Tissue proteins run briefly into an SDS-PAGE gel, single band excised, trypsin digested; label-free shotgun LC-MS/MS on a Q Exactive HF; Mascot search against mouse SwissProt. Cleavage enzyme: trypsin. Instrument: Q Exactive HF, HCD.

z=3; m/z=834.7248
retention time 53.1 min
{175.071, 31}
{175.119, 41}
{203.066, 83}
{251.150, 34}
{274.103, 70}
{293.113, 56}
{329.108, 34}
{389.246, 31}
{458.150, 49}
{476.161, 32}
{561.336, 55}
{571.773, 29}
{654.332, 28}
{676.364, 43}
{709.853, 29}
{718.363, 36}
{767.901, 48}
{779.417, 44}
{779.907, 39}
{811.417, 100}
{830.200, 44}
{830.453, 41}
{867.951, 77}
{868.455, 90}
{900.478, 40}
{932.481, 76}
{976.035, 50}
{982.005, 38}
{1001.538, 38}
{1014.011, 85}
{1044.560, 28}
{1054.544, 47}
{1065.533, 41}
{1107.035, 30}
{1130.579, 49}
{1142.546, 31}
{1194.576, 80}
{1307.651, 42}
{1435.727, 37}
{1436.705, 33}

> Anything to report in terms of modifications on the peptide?
Yes, this peptide has oxidation on M15.

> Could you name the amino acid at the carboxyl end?
Arginine, written R.

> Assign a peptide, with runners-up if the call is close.
1. SDSGEYELSVQIENM[Oxidation]KDTATIR - 99%

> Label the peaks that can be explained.
175.119 is y1, 389.246 is y3, 561.336 is y5, 676.364 is y6, 1065.533 is y9, 1194.576 is y10, 1307.651 is y11, 654.332 is y11²⁺, 1435.727 is y12, 718.363 is y12²⁺, 767.901 is y13²⁺, 811.417 is y14²⁺, 867.951 is y15²⁺, 932.481 is y16²⁺, 1014.011 is y17²⁺, 1107.035 is y19²⁺, 203.066 is b2, 476.161 is b5, 1001.538 is y9-CH4SO, 1130.579 is y10-CH4SO, 709.853 is y12-NH3²⁺, 779.417 is y14-CH4SO²⁺, 900.478 is y16-CH4SO²⁺, 982.005 is y17-CH4SO²⁺, 329.108 is b4-H2O, 458.150 is b5-H2O, 175.071 is a2, 274.103 is internal SGE, 293.113 is internal EY, 868.455 is y15²⁺ 13C

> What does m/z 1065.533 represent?
At m/z 1065.533: y9, corresponding to the last 9 residues (NMKDTATIR), charge 1+.